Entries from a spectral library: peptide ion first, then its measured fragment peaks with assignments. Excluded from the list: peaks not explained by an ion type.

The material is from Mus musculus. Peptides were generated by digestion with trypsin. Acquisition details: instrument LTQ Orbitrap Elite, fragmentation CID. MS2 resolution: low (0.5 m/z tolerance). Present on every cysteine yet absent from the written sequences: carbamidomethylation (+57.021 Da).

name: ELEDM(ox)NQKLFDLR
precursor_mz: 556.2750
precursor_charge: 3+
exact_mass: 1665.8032
m_z: [288.3, 396.3, 403.3, 476.0, 493.8, 517.3, 591.1, 616.4, 623.8, 648.5, 690.5, 713.0, 858.4, 986.5]
height: [79, 27, 34, 58, 43, 31, 49, 18, 21, 100, 23, 61, 18, 27]
label: ["y2", "y6^2+", "y3", "y11^3+", "b8-H2O^2+", "y8^2+", "y9^2+", "b5-H2O", "b10-H2O^2+", "y10^2+", "b11^2+", "y11^2+", "b7-H2O", "b8-H2O"]
Confidence: 0.99